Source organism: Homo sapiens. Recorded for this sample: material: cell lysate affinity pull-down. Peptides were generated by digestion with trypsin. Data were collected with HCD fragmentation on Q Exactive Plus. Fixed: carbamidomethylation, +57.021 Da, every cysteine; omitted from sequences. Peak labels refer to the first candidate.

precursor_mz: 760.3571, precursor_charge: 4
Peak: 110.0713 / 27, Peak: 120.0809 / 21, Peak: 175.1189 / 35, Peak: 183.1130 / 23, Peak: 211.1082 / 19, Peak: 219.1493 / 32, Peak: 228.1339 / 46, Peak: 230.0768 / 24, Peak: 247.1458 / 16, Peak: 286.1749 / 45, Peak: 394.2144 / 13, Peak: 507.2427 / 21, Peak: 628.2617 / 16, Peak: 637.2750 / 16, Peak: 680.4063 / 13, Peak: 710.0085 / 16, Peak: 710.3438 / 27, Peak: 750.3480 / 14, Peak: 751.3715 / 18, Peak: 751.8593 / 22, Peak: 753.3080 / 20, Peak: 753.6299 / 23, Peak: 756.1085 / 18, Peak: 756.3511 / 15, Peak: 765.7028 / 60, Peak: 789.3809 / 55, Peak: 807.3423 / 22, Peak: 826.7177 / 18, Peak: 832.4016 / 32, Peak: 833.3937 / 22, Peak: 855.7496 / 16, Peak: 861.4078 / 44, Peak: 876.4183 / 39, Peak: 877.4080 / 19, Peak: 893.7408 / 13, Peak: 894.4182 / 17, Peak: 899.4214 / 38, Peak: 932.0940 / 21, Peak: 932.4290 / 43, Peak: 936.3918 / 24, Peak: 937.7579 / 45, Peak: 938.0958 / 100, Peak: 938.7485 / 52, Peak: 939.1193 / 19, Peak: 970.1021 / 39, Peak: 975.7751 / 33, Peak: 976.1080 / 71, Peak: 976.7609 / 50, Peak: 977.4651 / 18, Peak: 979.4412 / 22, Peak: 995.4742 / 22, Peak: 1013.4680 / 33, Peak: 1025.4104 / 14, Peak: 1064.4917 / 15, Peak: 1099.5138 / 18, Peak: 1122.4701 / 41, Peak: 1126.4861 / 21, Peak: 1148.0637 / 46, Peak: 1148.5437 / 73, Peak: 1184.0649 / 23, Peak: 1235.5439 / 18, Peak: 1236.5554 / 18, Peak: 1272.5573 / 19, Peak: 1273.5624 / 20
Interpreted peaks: {"y24³⁺+i": 938.0958, "y25³⁺+i": 976.1080, "y19³⁺": 765.7028, "y20³⁺": 789.3809, "b2": 228.1339, "y19²⁺": 1148.0637, "y24³⁺": 937.7579, "y22³⁺": 861.4078, "y7": 876.4183, "y23³⁺": 899.4214, "y1": 175.1189, "y8": 1013.4680, "y25³⁺": 975.7751, "y21³⁺": 832.4016, "H immonium": 110.0713, "y16²⁺": 995.4742, "F immonium": 120.0809, "y8²⁺": 507.2427, "b2-NH3": 211.1082, "y18²⁺": 1099.5138, "precursor-NH3⁴⁺": 756.1085}
Peptide call: INDNSEAPAHLQTDFQMLHQDESNKR, probability 0.90
Mods: none; Calculated monoisotopic mass: 3037.3948 Da; Matched intensity: 44%; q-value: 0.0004; Protein: OTU domain-containing protein 3 (OTUD3, Q5T2D3); Position in protein: 189-214